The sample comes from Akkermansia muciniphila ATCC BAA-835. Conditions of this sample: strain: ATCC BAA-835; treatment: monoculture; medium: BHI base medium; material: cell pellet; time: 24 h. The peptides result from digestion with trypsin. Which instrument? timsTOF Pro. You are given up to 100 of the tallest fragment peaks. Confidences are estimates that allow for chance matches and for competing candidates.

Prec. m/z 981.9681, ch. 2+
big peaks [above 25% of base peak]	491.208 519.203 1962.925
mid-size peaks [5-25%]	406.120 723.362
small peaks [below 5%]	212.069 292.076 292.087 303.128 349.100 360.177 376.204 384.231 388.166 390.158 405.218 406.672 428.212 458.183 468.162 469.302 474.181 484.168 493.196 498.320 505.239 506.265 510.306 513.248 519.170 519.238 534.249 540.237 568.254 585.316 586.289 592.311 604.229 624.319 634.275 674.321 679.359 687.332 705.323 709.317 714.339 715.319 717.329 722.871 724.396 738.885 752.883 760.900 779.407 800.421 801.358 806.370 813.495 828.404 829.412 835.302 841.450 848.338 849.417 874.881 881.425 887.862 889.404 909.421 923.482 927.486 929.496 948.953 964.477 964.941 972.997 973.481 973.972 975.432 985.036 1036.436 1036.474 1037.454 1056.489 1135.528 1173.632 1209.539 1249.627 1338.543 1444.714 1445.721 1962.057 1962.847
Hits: {"MC(+57.02)GGIPVIVETTAEN(+0.98)GWK": "less likely"}
Neutral mass: 1961.922 Da
Labelled peaks: 505.239 = y_4; 634.275 = y_5; 705.323 = y_6; 806.370 = y_7; 1036.474 = y_9; 1135.528 = y_10; 1444.714 = y_13; 722.871 = y_13^2; 779.407 = y_14^2; 292.076 = b_2; 349.100 = b_3; 406.120 = b_4; 519.203 = b_5; 715.319 = b_7; 828.404 = b_8; 927.486 = b_9; 889.404 = y_8-H2O; 491.208 = a_5; 687.332 = a_7; 1962.925 = prec; 388.166 = int(C(+57.02)GGI)